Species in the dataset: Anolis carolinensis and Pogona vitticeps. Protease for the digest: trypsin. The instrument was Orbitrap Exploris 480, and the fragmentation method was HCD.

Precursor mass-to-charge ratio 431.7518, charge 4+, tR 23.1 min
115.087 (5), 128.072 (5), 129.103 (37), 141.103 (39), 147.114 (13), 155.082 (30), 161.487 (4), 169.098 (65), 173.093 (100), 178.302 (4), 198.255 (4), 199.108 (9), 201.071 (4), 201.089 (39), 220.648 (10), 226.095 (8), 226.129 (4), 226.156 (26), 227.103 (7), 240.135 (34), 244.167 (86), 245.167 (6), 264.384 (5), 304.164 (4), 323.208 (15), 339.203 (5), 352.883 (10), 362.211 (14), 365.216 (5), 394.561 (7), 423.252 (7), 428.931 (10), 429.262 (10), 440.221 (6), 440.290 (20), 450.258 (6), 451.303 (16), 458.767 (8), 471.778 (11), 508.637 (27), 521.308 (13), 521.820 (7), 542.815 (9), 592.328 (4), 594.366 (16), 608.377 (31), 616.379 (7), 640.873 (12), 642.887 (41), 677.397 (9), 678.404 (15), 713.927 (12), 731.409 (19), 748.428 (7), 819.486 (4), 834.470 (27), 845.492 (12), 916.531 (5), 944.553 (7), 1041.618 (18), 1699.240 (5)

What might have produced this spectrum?
- AEPAAPPKKPEPAPVPK | 99%

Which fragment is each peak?
147.11	y1
244.17	y2
440.29	y4
220.65	y4 2+
608.38	y6
834.47	y8
594.37	y11 2+
642.89	y12 2+
428.93	y12 3+
678.40	y13 2+
713.93	y14 2+
508.64	y15 3+
201.09	b2
440.22	b5
129.10	y1-H2O
226.16	y2-H2O
423.25	y4-NH3
944.55	y9-H2O
173.09	a2
141.10	PA-CO internal
169.10	PA internal
199.11	EP-CO internal
227.10	EP internal
240.14	PAA internal
323.21	PPK internal
451.30	PPKK internal
677.40	PPKKPE internal
429.26	y12 3+ 13C

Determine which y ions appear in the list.
y1, y2, y4, y6, y8, y11, y12, y13, y14 and y15.

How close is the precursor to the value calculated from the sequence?
The mass error is +6.5 ppm, as the calculated m/z is 431.7490.

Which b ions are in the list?
b2 and b5.

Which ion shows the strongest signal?
That peak, m/z 173.093, is a2: the first 2 residues (AE), charge 1+, minus CO.